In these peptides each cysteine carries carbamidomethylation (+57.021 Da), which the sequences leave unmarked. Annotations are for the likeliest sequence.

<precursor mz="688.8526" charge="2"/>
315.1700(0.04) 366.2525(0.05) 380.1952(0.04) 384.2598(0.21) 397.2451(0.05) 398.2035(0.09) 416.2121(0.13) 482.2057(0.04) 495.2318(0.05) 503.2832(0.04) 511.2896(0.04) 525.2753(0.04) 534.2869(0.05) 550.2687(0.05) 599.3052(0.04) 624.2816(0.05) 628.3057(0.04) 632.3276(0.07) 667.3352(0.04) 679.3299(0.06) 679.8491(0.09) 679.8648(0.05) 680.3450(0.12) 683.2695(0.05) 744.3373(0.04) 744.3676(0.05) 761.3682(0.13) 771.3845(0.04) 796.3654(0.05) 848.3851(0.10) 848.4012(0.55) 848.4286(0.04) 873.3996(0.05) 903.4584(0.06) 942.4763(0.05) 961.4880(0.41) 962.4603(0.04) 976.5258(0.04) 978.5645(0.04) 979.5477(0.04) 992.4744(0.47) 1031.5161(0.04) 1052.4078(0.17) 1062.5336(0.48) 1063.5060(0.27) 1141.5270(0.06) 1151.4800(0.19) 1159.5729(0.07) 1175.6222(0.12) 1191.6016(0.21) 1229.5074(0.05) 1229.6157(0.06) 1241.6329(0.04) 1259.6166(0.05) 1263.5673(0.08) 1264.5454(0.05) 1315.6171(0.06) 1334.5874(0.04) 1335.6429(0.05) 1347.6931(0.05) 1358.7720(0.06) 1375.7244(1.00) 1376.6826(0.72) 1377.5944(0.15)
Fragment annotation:
y4: 503.2832
y5: 632.3276
y6: 761.3682
y7: 848.4012
y8: 961.4880
y9: 1062.5336
y10: 1175.6222
b3: 315.1700
b4: 416.2121
y6-NH3: 744.3373
b4-H2O: 398.2035
b5-H2O: 511.2896
b6-NH3: 599.3052
parent-H2O++: 679.8491
parent-NH3++: 680.3450
Interpretation: NSLTLSEEEVQK (confident, 99%)
Modified residues: none; Chemical formula: C57H97N15O24; Calculated monoisotopic mass: 1375.6831 Da; Precursor mass error: +5.5 ppm; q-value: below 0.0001; From protein: Glutamate--tRNA ligase (gltX, A0A3M7TM37); Species: Chryseobacterium nematophagum

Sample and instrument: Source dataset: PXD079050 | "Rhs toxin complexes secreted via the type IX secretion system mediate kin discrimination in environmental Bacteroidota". Sampled organism(s): Chryseobacterium nematophagum. Recorded for this sample: material: culture supernatant (secreted proteins); time: overnight culture; extract: TCA precipitation. The proteins had been digested by trypsin. Instrument = timsTOF HT.